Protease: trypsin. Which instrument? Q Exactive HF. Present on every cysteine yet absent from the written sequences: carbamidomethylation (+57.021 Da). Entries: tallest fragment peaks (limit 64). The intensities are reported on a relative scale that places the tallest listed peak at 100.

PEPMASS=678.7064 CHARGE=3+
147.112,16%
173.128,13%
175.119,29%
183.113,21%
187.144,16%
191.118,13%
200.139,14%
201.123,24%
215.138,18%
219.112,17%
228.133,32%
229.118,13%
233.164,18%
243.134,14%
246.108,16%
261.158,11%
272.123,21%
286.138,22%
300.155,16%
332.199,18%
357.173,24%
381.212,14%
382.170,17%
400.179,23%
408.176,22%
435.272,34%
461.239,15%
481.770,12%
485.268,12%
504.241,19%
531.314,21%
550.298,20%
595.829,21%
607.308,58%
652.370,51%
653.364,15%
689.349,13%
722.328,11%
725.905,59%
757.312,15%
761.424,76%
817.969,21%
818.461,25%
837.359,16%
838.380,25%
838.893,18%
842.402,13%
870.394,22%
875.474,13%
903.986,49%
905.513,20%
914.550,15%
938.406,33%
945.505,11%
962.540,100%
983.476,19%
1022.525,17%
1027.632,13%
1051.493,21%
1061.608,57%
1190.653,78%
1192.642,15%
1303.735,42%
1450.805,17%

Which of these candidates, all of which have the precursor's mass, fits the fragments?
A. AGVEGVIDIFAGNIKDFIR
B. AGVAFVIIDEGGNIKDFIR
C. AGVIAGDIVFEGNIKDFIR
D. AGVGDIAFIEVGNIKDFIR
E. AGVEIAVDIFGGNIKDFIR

Choose D, AGVGDIAFIEVGNIKDFIR.

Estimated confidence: 99%
Fragment assignments: y1 = 175.119, int. AF-28 = 191.118, a3 = 200.139, int. DI-28 = 201.123, int. IE-28 = 215.138, int. AF = 219.112, b3 = 228.133, int. DI = 229.118, int. FI-28 = 233.164, int. IE = 243.134, int. FI = 261.158, int. VGD = 272.123, int. GDI = 286.138, int. DIA = 300.155, int. IAF = 332.199, b5-18 = 382.170, b5 = 400.179, y3 = 435.272, int. AFIE = 461.239, y8(2+) = 481.770, y9(2+) = 531.314, y4 = 550.298, y10(2+) = 595.829, y11(2+) = 652.370, y12(2+) = 725.905, y13(2+) = 761.424, y14(2+) = 817.969, y15(2+) = 875.474, y16(2+) = 903.986, y7 = 905.513, y8-17 = 945.505, y8 = 962.540, y9 = 1061.608, y10 = 1190.653, y11 = 1303.735, y12 = 1450.805